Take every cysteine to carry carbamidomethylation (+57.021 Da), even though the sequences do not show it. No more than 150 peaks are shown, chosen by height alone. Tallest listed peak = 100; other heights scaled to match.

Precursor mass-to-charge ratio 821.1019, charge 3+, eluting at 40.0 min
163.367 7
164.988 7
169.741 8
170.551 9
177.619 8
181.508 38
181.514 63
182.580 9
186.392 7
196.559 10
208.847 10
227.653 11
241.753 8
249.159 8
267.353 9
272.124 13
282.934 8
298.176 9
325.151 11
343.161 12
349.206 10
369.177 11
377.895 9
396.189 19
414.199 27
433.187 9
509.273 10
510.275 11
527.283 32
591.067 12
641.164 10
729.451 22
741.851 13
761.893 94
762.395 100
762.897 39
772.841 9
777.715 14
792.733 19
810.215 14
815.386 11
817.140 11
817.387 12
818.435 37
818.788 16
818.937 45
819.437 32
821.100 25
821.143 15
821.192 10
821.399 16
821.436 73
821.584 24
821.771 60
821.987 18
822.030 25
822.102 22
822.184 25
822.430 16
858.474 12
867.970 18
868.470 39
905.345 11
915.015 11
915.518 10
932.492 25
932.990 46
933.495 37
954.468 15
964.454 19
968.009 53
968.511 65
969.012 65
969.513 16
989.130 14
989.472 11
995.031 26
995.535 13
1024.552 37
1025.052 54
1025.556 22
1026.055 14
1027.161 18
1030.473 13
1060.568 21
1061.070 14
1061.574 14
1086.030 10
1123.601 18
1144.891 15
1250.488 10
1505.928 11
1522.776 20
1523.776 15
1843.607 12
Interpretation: EAAAALAEVLPQCAHINALTLER [high]
Mods: only the fixed ones
Monoisotopic mass: 2460.2795 Da
Matched intensity: 48%
Backbone bonds with an ion: 8 of 22
Protein: Uncharacterized protein (CHLRE_08g371000v5, A0A2K3DH78)
Taxon: Chlamydomonas reinhardtii
Neutral mass: 2460.284 Da
Peak annotations: b3 (272.124), b4-H2O (325.151), b4 (343.161), b5-H2O (396.189), b5 (414.199), b6-H2O (509.273), b6 (527.283), y13++ (761.893), y13++ isotope (762.395), y13++ 2nd isotope (762.897), y14++ (818.435), y14++ isotope (818.937), y14++ 2nd isotope (819.437), precursor+++ (821.100), y15++ (867.970), y16++ (932.492), y16++ isotope (932.990), y16++ 2nd isotope (933.495), y17++ (968.009), y17++ isotope (968.511), y17++ 2nd isotope (969.012), y17++ 3rd isotope (969.513), y18++ (1024.552), y18++ isotope (1025.052), y18++ 2nd isotope (1025.556), y18++ 3rd isotope (1026.055), y13 (1522.776), y13 isotope (1523.776)

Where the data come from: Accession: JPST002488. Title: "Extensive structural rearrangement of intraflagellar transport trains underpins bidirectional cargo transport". Sampled organism(s): Chlamydomonas reinhardtii. Protease for the digest: trypsin. Instrument: Orbitrap Eclipse.